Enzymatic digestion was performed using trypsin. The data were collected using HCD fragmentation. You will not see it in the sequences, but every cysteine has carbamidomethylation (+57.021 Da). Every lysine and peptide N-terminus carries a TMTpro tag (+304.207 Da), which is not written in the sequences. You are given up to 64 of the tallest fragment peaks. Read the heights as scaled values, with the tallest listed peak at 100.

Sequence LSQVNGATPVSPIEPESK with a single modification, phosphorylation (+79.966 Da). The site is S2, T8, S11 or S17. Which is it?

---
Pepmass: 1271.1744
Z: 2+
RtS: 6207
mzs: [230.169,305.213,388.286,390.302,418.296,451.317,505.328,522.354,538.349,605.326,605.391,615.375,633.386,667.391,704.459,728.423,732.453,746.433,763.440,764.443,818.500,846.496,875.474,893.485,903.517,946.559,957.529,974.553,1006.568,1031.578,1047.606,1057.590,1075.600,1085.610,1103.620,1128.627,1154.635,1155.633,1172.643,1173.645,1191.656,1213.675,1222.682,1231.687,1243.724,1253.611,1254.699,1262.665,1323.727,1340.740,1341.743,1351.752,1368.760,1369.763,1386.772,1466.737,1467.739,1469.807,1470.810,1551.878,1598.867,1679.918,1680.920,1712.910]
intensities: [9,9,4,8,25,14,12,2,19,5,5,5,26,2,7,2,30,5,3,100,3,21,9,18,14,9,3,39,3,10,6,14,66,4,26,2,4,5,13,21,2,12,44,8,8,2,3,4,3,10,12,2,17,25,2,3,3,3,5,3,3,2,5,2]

The position is S11, as in LSQVNGATPVS[Phospho]PIEPESK. Compatible with b8 at 1075.600 and y10 at 1466.737: S11. Not compatible: T8. Putting the modification on S11 matches y2 at 538.349, y4 at 764.443 and y7 at 1103.620; putting it on S17 does not. Looking at b4 at 732.453, b7 at 974.553 and b8 at 1075.600, the match is with S11, not with S2.

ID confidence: confident, 99%
Identified fragments: 305.213 (whole tag) | 390.302 (a1) | 418.296 (b1) | 451.317 (y1) | 505.328 (b2) | 538.349 (y2) | 605.391 (a3) | 615.375 (b3-H2O) | 633.386 (b3) | 667.391 (y3) | 704.459 (a4) | 732.453 (b4) | 746.433 (y4-H2O) | 764.443 (y4) | 818.500 (a5) | 846.496 (b5) | 875.474 (y5-H2O) | 893.485 (y5) | 903.517 (b6) | 946.559 (a7) | 957.529 (b7-NH3) | 974.553 (b7) | 1006.568 (y6) | 1047.606 (a8) | 1057.590 (b8-H2O) | 1075.600 (b8) | 1085.610 (y7-H2O) | 1103.620 (y7) | 1154.635 (b9-H2O) | 1155.633 (b9-NH3) | 1172.643 (b9) | 1254.699 (b10-NH3) | 1262.665 (parent-NH3++) | 1340.740 (b11-H3PO4) | 1341.743 (b11-H3PO4 iso1) | 1368.760 (y10-H3PO4) | 1369.763 (y10-H3PO4 iso1) | 1466.737 (y10) | 1467.739 (y10 iso1) | 1469.807 (y11-H3PO4) | 1470.810 (y11-H3PO4 iso1) | 1679.918 (b14-H3PO4)